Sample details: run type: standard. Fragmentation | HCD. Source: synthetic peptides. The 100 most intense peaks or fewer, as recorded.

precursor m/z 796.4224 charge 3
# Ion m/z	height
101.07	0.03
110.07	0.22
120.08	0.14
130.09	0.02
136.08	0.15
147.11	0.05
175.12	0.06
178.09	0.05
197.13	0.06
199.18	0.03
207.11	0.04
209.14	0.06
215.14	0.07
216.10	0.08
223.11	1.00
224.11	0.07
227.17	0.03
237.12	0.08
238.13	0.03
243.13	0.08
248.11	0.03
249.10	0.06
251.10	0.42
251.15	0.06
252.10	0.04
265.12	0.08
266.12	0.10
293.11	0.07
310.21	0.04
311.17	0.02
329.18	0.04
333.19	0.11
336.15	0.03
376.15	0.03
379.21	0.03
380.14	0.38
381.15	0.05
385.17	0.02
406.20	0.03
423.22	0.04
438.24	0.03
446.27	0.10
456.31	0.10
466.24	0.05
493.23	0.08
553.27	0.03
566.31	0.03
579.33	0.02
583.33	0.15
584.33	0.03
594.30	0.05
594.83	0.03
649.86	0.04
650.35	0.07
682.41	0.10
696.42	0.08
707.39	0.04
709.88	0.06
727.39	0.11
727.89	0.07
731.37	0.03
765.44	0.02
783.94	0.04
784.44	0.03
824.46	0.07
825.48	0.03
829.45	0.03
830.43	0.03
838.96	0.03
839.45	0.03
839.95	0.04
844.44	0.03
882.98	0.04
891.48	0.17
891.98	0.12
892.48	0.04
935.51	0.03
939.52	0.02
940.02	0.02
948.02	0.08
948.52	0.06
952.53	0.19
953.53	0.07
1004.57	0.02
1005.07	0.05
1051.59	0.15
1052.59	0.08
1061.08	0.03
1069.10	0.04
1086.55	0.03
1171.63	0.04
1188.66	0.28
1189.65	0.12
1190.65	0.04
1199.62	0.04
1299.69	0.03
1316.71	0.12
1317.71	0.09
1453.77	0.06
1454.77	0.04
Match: SYELISQLHQHVQQLHLGTR
How sure: very high
Close rivals: none
PTMs: none; Explained intensity: 76%; Bond coverage: 16 of 19; Neutral mass: 2386.245 Da
Marked peaks:
175.12 → y1
333.19 → y3
446.27 → y4
583.33 → y5
696.42 → y6
824.46 → y7
952.53 → y8
1051.59 → y9
1188.66 → y10
594.83 → y10 2+
1316.71 → y11
1453.77 → y12
727.39 → y12 2+
783.94 → y13 2+
891.48 → y15 2+
948.02 → y16 2+
1004.57 → y17 2+
251.10 → b2
380.14 → b3
493.23 → b4
566.31 → y5-NH3
935.51 → y8-NH3
1171.63 → y10-NH3
1299.69 → y11-NH3
649.86 → y11-H2O 2+
650.35 → y11-NH3 2+
838.96 → y14-H2O 2+
223.11 → a2
199.18 → internal-LI-CO
215.14 → internal-EL-CO
216.10 → internal-SQ
227.17 → internal-LI
238.13 → internal-HQ-CO
243.13 → internal-EL
265.12 → internal-YE-CO
266.12 → internal-HQ
293.11 → internal-YE
311.17 → internal-ISQ-H2O
329.18 → internal-ISQ
379.21 → internal-QLH
466.24 → internal-SQLH
101.07 → Q immonium
110.07 → H immonium
136.08 → Y immonium
224.11 → a2 isotope
252.10 → b2 isotope
381.15 → b3 isotope
584.33 → y5 isotope
784.44 → y13 2+ isotope
891.98 → y15 2+ isotope
892.48 → y15 2+ 2nd isotope
948.52 → y16 2+ isotope
953.53 → y8 isotope
1005.07 → y17 2+ isotope
1052.59 → y9 isotope
1189.65 → y10 isotope
1190.65 → y10 2nd isotope
1454.77 → y12 isotope